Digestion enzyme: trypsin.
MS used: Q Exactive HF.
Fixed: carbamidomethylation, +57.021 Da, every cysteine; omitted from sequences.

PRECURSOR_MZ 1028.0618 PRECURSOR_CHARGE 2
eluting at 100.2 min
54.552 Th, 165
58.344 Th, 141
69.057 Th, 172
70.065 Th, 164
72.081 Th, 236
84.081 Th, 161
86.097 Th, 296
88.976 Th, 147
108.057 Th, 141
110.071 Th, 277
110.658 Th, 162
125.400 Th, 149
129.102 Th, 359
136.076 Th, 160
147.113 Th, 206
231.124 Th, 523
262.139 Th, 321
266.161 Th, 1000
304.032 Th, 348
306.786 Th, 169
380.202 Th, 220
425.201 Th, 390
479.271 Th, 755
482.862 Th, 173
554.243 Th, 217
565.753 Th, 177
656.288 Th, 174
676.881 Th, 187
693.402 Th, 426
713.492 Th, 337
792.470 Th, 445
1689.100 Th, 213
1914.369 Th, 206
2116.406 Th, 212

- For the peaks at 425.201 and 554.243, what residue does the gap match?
  The gap comes to 129.042. The residue that fits is glutamate (E), residue mass 129.043.

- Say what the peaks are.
  147.113	y1 +K
262.139	y2 +D
425.201	y3 +Y
554.243	y4 +E
266.161	b2 +KH
380.202	b3 +N
479.271	b4 +V
693.402	b6 +TI
792.470	b7 +V
129.102	y1-H2O
70.065	imm(P)
72.081	imm(V)
84.081	imm(K-NH3)
86.097	imm(L/I)
110.071	imm(H)
136.076	imm(Y)

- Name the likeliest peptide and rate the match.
  KHNVTIVPLLGSLEEYDK [99%]